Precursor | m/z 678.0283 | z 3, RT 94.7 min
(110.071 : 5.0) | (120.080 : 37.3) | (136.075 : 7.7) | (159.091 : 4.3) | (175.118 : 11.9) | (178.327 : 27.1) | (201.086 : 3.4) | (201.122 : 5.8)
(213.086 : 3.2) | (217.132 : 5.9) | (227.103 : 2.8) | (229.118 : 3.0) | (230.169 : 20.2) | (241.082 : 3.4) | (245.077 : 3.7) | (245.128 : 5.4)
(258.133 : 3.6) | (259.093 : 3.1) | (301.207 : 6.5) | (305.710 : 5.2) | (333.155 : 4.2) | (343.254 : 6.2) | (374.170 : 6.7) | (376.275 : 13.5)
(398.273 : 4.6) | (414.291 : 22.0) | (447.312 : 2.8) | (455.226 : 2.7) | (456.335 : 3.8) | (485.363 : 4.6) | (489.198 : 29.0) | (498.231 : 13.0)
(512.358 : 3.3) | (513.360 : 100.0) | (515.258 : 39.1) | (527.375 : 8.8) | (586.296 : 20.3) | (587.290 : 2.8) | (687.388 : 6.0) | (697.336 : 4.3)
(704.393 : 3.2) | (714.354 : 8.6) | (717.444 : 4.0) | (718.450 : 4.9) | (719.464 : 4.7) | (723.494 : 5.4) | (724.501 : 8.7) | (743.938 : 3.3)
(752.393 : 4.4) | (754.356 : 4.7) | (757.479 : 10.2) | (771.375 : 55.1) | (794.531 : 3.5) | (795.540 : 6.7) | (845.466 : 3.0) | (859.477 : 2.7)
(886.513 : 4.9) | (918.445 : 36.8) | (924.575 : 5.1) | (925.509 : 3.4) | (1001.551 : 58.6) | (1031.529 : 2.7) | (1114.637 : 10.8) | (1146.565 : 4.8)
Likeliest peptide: [TMT6plex]-ALVPFEDLFGQAPGGER, 99%
Precursor mass error: +0.1 ppm; Share of listed intensity explained: 74%; Bond coverage: 12 of 16; Protein: Evolutionarily conserved signaling intermediate in Toll pathway, mitochondrial (ECSIT, Q9BQ95); Position in protein: 68-84; Precursor neutral mass: 2031.063 Da; Residues whose order the peaks leave open: P4-F5, P13-E16
Labelled peaks: b3+ (513.360), b7+ (1001.551), y8+ (771.375), y5+ (515.258), immonium F (120.080), y9+ (918.445), int PFED (489.198), b2+ (414.291), y6+ (586.296), cleaved tag (230.169), y5-NH3+ (498.231), y1+ (175.118), b8+ (1114.637), b5+ (757.479), y7+ (714.354), int PFE (374.170), b1+ (301.207), int PF-CO (217.132), int DL-CO (201.122), int PF (245.128), y11+ (1146.565), y8-NH3+ (754.356), a3+ (485.363), int FGQ (333.155), int ED (245.077), y5++ (258.133), int DL (229.118), y10+ (1031.529)

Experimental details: Organism: Homo sapiens. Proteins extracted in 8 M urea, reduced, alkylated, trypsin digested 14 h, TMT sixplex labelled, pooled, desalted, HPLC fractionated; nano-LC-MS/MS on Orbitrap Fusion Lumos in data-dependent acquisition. Conditions of this sample: material: cultured cells. Proteolytic enzyme: trypsin. Mass spectrometer Orbitrap Fusion Lumos, fragmentation HCD.